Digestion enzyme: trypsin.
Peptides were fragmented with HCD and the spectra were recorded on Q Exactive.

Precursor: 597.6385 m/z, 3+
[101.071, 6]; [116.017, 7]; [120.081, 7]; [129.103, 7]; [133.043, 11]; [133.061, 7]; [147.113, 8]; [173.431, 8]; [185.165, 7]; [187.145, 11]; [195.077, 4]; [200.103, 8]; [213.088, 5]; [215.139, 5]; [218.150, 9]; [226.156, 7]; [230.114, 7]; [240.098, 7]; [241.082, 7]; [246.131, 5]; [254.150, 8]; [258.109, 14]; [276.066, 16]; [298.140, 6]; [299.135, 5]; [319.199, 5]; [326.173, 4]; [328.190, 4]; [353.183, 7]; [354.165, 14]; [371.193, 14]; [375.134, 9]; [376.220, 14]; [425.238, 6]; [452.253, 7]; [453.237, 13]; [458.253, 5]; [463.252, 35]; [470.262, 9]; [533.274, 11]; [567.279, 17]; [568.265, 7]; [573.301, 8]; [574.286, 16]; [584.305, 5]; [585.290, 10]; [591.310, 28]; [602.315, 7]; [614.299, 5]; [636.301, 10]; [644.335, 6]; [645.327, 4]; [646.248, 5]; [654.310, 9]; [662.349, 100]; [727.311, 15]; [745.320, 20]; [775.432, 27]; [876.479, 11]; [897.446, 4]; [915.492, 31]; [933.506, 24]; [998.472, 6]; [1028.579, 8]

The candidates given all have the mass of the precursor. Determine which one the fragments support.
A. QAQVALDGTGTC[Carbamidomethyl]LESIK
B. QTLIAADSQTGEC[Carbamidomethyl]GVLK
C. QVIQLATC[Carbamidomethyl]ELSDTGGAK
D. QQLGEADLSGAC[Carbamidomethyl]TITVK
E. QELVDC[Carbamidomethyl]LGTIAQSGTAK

Selected: E, QELVDC[Carbamidomethyl]LGTIAQSGTAK.

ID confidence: very strong
Assignments: 662.349: y7, 463.252: y5, 915.492: y10-H2O, 591.310: y6, 775.432: y8, 933.506: y10, 745.320: b6, 567.279: b5-H2O, 276.066: internal DC[Carbamidomethyl], 574.286: y6-NH3, 727.311: b6-H2O, 354.165: b3-NH3, 371.193: b3, 258.109: b2, 376.220: y4, 453.237: b4-NH3, 133.043: immonium C(cam), 187.145: internal TI-CO, 876.479: y9, 585.290: b5, 218.150: y2, 375.134: internal VDC[Carbamidomethyl], 470.262: b4, 147.113: y1, 573.301: y6-H2O, 1028.579: y11-H2O, 200.103: internal AQ, 452.253: b4-H2O, 353.183: b3-H2O, 568.265: b5-NH3, 129.103: y1-H2O, 240.098: b2-H2O, 241.082: b2-NH3, 230.114: a2, 101.071: a1, 998.472: b9-H2O, 644.335: y7-H2O, 215.139: internal TI, 458.253: y10-H2O²⁺, 319.199: y3, 328.190: internal LVD, 645.327: y7-NH3